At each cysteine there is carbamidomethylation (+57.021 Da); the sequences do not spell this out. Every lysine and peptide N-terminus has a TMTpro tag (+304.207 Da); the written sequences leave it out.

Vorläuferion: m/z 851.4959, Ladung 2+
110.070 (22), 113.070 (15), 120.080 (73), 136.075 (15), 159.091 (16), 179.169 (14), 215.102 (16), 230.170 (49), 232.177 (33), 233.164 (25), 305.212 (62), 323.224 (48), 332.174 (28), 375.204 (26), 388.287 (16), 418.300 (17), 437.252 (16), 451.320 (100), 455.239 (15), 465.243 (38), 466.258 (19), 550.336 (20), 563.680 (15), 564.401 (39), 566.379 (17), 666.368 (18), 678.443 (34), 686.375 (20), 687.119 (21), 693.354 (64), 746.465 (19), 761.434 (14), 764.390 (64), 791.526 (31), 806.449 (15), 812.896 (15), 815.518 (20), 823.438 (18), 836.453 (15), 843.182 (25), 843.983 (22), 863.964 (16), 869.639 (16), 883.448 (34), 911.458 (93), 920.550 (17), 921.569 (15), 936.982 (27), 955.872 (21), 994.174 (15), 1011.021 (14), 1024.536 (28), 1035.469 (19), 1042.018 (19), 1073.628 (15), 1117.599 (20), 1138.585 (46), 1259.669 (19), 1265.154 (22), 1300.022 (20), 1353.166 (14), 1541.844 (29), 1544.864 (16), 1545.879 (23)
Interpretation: CLDAFLNLK
P(correct): 99%
Modified residues: only the fixed ones; Elemental formula: C65[13C]14H130N14[15N]4O20S; Precursor error: -0.5 ppm; Species: Homo sapiens; Residues whose order the peaks leave open: L2-D3
Peak assignments:
110.070 (22) <?>, 113.070 (15) <?>, 120.080 (73) <immonium F>, 136.075 (15) <?>, 159.091 (16) <?>, 179.169 (14) <?>, 215.102 (16) <?>, 230.170 (49) <?>, 232.177 (33) <?>, 233.164 (25) <?>, 305.212 (62) <tag ion>, 323.224 (48) <?>, 332.174 (28) <?>, 375.204 (26) <internal FLN>, 388.287 (16) <?>, 418.300 (17) <?>, 437.252 (16) <a1>, 451.320 (100) <y1>, 455.239 (15) <?>, 465.243 (38) <b1>, 466.258 (19) <?>, 550.336 (20) <a2>, 563.680 (15) <?>, 564.401 (39) <y2>, 566.379 (17) <?>, 666.368 (18) <?>, 678.443 (34) <y3>, 686.375 (20) <?>, 687.119 (21) <?>, 693.354 (64) <b3>, 746.465 (19) <?>, 761.434 (14) <?>, 764.390 (64) <b4>, 791.526 (31) <y4>, 806.449 (15) <?>, 812.896 (15) <?>, 815.518 (20) <?>, 823.438 (18) <?>, 836.453 (15) <?>, 843.182 (25) <?>, 843.983 (22) <?>, 863.964 (16) <?>, 869.639 (16) <?>, 883.448 (34) <?>, 911.458 (93) <b5>, 920.550 (17) <?>, 921.569 (15) <y5-NH3>, 936.982 (27) <?>, 955.872 (21) <?>, 994.174 (15) <?>, 1011.021 (14) <?>, 1024.536 (28) <b6>, 1035.469 (19) <?>, 1042.018 (19) <?>, 1073.628 (15) <?>, 1117.599 (20) <?>, 1138.585 (46) <b7>, 1259.669 (19) <?>, 1265.154 (22) <?>, 1300.022 (20) <?>, 1353.166 (14) <?>, 1541.844 (29) <?>, 1544.864 (16) <?>, 1545.879 (23) <?>

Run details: Organism of origin: Homo sapiens. The sample: run type: fraction series; material: spinal cord tissue; extract: high-pH reversed-phase peptide fraction; fraction: 28. Enzyme used for proteolysis: trypsin. Setup: Orbitrap Astral, HCD.